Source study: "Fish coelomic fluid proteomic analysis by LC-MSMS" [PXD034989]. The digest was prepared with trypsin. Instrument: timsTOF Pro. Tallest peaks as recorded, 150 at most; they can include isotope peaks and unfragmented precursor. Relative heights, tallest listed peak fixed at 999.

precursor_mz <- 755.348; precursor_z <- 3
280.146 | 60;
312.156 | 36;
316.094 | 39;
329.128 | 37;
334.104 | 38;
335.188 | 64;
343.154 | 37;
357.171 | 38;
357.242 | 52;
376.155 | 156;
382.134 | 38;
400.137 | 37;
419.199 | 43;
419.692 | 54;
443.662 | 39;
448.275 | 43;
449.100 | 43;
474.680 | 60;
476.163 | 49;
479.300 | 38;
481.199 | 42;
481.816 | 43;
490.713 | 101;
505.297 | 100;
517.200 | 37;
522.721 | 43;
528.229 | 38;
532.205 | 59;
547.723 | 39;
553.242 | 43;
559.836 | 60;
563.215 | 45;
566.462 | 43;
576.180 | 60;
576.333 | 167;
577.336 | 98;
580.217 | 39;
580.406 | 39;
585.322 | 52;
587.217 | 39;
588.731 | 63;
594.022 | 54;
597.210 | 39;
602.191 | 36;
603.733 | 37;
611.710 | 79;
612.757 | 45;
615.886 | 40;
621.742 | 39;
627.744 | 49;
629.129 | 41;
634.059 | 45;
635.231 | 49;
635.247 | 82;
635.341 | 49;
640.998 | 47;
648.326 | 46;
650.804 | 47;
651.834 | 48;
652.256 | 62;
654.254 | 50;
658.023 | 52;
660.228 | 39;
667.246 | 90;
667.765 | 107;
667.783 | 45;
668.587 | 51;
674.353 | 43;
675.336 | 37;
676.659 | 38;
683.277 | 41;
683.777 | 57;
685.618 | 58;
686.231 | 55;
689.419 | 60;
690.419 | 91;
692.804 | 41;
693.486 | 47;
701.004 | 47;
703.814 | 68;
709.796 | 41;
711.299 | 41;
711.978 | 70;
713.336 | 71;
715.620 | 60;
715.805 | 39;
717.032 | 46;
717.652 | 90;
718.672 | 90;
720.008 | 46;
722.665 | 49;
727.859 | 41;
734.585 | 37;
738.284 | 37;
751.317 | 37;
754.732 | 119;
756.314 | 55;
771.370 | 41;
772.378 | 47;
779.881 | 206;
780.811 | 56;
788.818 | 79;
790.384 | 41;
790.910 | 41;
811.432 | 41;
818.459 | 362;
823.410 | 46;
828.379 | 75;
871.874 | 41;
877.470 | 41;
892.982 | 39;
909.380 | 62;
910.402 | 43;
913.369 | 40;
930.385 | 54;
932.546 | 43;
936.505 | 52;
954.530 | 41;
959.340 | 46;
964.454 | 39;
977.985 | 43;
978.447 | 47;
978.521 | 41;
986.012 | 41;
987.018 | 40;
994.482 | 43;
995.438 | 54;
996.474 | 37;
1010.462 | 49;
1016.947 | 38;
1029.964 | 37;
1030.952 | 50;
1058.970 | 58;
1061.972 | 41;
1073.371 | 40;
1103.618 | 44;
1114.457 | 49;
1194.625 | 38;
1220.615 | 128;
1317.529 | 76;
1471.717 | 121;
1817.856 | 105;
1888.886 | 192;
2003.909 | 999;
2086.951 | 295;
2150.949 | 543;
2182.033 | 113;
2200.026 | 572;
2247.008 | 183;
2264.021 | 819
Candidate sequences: {"IM(ox)DAQMSHNC(cam)EIEIAGLTSK": "80%", "IMDAQM(ox)SHNC(cam)EIEIAGLTSK": "15%"}
These differ only in where the modification sits.
Fragment annotation (first sequence): y3 at 335.19, y4 at 448.28, y5 at 505.30, y6 at 576.33, y7 at 689.42, y8 at 818.46, y11 at 1220.62, y13 at 1471.72, y14(2+) at 779.88, y16 at 1817.86, y17 at 1888.89, y18 at 2003.91, y19 at 2150.95, y19(3+) at 717.65, b3 at 376.16, b8 at 930.39, b9(2+) at 522.72, b11(2+) at 667.25, y13-NH3(2+) at 727.86, y14-NH3(2+) at 771.37, y19-CH4SO at 2086.95, b3-CH4SO at 312.16, precursor at 2264.02, internal M(ox)DA at 334.10, internal C(cam)EIE at 532.21, y6 13C at 577.34